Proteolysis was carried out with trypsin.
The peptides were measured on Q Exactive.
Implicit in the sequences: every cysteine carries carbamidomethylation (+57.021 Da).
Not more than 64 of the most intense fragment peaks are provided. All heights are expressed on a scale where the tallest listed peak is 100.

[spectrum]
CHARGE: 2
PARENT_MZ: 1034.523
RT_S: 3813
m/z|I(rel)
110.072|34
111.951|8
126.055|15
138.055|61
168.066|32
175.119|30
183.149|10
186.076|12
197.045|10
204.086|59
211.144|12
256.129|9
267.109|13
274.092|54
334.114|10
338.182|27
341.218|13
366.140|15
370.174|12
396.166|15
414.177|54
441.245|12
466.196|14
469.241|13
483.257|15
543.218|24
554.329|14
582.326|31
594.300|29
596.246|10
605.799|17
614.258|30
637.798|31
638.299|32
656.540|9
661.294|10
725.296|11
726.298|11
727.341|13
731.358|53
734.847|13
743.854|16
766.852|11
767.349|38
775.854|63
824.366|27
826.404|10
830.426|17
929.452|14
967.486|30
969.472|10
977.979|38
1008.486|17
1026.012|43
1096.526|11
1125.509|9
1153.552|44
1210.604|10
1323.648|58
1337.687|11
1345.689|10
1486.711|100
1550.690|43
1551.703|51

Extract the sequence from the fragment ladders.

The uncharged mass of the precursor at m/z 1034.523 (2+) is 2067.031 Da.

The y ions, taken from the C-terminus, build up from water plus a proton (19.018):
y1 175.119: +156.101 = R
y2 338.182: +163.063 = Y
y4 594.300: +256.118 = maybe Q + Q
y5 731.358: +137.058 = H
y6 830.426: +99.068 = V
y7 967.486: +137.060 = H
y8 1096.526: +129.040 = E
y9 1153.552: +57.026 = G
y11 1323.648: +170.096 = perhaps A + V, or G + L/I (order unknown)
y12 1486.711: +163.063 = Y
Mass difference, last y ion to MH+: 581.33 = a gap (residues unknown)

The b-ion series, read from the N-terminus, with a start of 1.007 (one proton):
b2 211.144: +210.137 = perhaps L/I + P (order unknown)
b 483.257: +272.113 = a gap (residues unknown)
b 582.326: +99.069 = V
b 1337.687: +755.361 = a gap (residues unknown)

From these steps alone: <210.137><272.113>VY<170.096>GEHVH<256.118>YR.

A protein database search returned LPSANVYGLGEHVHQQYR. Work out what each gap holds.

LP weighs 210.137, for the gap of 210.137.
SAN weighs 272.112, for the gap of 272.113.
GL weighs 170.106, for the gap of 170.096.
QQ weighs 256.117, for the gap of 256.118.
The peptide's calculated mass is 2067.029 Da.

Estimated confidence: 99%
Peak labels:
imm(H): 110.072
y1: 175.119
a2: 183.149
b2: 211.144
int PSA: 256.129
int EH: 267.109
y2: 338.182
int PSAN: 370.174
int PSANV: 469.241
b5: 483.257
a6: 554.329
b6: 582.326
y4: 594.300
y5: 731.358
y6: 830.426
y16 2+: 929.452
y7: 967.486
y17-NH3 2+: 969.472
y17 2+: 977.979
precursor-NH3 2+: 1026.012
y8: 1096.526
y9: 1153.552
y11: 1323.648
b13: 1337.687
y12: 1486.711